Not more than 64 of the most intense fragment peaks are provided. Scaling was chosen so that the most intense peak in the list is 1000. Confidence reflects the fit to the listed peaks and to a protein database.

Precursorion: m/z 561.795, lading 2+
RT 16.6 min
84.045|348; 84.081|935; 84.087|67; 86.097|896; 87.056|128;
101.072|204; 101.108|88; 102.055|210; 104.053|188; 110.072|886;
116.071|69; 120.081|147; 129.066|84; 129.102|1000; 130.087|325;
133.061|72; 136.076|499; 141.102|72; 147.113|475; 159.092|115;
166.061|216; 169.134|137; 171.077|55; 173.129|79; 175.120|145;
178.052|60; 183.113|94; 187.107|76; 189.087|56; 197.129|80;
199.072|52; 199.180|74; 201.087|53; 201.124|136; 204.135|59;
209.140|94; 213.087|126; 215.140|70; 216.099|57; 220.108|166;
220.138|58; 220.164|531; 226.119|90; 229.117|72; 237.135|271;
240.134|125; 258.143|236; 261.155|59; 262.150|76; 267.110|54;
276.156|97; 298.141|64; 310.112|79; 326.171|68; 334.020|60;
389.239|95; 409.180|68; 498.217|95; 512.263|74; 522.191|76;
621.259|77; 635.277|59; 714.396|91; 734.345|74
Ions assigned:
| m/z | ion |
|---|---|
| 147.113 | y1 +K |
| 276.156 | y2 +E |
| 389.239 | y3 +I |
| 714.396 | y6 +PDI |
| 512.263 | y9²⁺ +HGD |
| 237.135 | b2 +VH |
| 409.180 | b4 +GD |
| 621.259 | b6 +PD |
| 734.345 | b7 +I |
| 129.102 | y1-H2O |
| 130.087 | y1-NH3 |
| 258.143 | y2-H2O |
| 209.140 | a2 |
| 310.112 | int HGD |
| 326.171 | int PDI |
| 84.045 | imm E-H2O |
| 84.081 | imm K-NH3 |
| 86.097 | imm L/I |
| 101.108 | imm K |
| 102.055 | imm E |
| 110.072 | imm H |
Possible sequences: {"VHGDPDIIEK": 0.99}
Mods: none; Formula: C49H79N13O17; Calculated mass: 1121.5717 Da; Matched intensity: 57%; Backbone bonds with an ion: 7 of 9; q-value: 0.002; Organism: Plasmodium falciparum; Neutral mass: 1121.575 Da; Specificity: one end was not made by the enzyme; Order not fixed by the main ion series: G3-D4, P5-D6

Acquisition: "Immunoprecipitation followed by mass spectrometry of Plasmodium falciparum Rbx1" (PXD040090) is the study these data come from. The sample derives from Plasmodium falciparum 3D7. The sample: genotype: episomal PfRbx1-myc expression; treatment: Myc-Trap immunoprecipitation; extract: anti-Myc immunoprecipitate eluate. The peptides come from proteins digested with trypsin. MS2 spectra: HCD, acquired on Q Exactive HF.